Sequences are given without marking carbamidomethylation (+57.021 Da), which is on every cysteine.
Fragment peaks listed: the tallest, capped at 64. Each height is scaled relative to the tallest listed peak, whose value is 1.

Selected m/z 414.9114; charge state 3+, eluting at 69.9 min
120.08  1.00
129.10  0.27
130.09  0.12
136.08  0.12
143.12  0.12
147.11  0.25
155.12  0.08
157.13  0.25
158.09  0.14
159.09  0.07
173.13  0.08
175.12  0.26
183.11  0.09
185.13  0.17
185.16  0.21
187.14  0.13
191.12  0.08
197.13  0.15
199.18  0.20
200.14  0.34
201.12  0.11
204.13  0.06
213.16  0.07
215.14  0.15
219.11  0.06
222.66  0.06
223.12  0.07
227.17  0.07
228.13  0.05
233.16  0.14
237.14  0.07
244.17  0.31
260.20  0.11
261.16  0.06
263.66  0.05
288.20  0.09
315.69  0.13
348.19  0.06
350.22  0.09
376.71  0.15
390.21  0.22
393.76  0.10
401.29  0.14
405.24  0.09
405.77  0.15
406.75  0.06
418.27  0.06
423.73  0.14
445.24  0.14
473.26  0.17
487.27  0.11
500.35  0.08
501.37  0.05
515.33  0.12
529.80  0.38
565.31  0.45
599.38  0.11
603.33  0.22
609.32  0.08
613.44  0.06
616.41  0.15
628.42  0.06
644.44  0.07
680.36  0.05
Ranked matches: {"LALVTDADRLR": "99%"}
Molecular formula: C53H95N17O17; Precursor mass error: +2.6 ppm; Explained intensity: 24%; Bonds covered: 8 of 10; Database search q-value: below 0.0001; Organism: Homo sapiens
Assigned peaks:
y1+	175.12
y2+	288.20
y3++	222.66
y5++	315.69
y7++	423.73
y8++	473.26
y9++	529.80
y10++	565.31
b2+	185.13
y1-NH3+	158.09
a2+	157.13

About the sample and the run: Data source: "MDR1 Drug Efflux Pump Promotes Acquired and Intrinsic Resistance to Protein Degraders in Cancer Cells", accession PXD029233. Sample origin: Homo sapiens. Cells lysed in HEPES/4% SDS; LysC and trypsin digestion; C18 and PGC cleanup; label-free nanoLC on a 50 cm C18 column with a 305 min gradient; Q Exactive or Q Exactive Plus, top-15 data-dependent acquisition. Experimental condition: strain: SUM159; material: cancer cells; resistance: MZ1-resistant; extract: total proteome. The proteins were cleaved with trypsin. Fragmentation type: HCD.